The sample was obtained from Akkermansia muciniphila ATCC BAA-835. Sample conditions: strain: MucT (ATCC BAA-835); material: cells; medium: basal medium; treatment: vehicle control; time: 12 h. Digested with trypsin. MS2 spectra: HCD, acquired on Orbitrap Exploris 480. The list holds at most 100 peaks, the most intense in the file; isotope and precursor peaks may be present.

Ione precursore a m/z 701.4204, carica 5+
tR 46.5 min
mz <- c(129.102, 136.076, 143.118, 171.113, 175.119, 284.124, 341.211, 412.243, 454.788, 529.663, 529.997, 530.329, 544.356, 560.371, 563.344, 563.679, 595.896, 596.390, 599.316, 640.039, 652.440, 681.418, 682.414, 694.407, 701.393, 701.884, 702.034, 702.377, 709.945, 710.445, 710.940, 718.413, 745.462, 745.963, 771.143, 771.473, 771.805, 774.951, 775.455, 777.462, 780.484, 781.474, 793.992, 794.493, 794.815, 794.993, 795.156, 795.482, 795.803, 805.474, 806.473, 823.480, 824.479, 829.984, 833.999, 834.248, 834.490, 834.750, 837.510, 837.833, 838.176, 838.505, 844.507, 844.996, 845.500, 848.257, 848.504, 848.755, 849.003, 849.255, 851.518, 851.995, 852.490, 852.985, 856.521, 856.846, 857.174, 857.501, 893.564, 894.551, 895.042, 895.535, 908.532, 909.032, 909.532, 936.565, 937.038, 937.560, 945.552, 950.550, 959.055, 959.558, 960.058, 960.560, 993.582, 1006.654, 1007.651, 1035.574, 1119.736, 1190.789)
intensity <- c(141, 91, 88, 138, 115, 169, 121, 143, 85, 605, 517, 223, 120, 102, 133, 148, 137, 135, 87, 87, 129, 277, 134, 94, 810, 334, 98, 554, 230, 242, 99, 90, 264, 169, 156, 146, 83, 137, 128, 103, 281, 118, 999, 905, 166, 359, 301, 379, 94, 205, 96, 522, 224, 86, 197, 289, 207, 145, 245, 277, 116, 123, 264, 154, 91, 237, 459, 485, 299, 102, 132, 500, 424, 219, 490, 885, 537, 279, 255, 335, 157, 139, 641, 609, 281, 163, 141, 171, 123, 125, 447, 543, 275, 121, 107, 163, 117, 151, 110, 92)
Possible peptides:
1. LGNIRPATIGQASRIPGITPADIALLLVHLQKR, probability 99%
Formula: C157H272N48O42
Calculated monoisotopic mass: 3502.0624 Da
Error: +0.9 ppm
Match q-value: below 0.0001
Protein match: tRNA uridine 5-carboxymethylaminomethyl modification enzyme MnmG (mnmG, B2UQB0)
Protein positions: 591-623
Organism: Akkermansia muciniphila
Fragment matches: a2 (143.118), b2 (171.113), y1 (175.119), PAD internal (284.124), y5²⁺ (341.211), b8²⁺ (412.243), y14³⁺ (529.663), y14³⁺ 13C (529.997), y14³⁺ 13C2 (530.329), y4 (544.356), y9²⁺ (560.371), y15³⁺ (563.344), y15³⁺ 13C (563.679), y10²⁺ (595.896), y11²⁺ (652.440), y5 (681.418), y12²⁺ (709.945), y12²⁺ 13C (710.445), b14²⁺ (718.413), y13²⁺ (745.462), y13²⁺ 13C (745.963), y21³⁺ (771.143), y21³⁺ 13C (771.473), y21³⁺ 13C2 (771.805), b15²⁺ (774.951), b15²⁺ 13C (775.455), y6 (780.484), y14²⁺ (793.992), y14²⁺ 13C (794.493), y22³⁺ (794.815), y14²⁺ 13C2 (794.993), y22³⁺ 13C (795.156), a8 (795.482), b8-H2O (805.474), b8-H2O 13C (806.473), b8 (823.480), b8 13C (824.479), y23³⁺ (837.510), y15²⁺ (844.507), b17²⁺ (851.995), b17²⁺ 13C (852.490), b17²⁺ 13C2 (852.985), y24³⁺ (856.521), y7 (893.564), b18²⁺ (908.532), b18²⁺ 13C (909.032), b18²⁺ 13C2 (909.532), b9 (936.565), b19-NH3²⁺ (950.550), b19²⁺ (959.055), b19²⁺ 13C (959.558), b19²⁺ 13C2 (960.058), b19²⁺ 13C3 (960.560), b10 (993.582), y8 (1006.654), y8 13C (1007.651), y9 (1119.736), y10 (1190.789)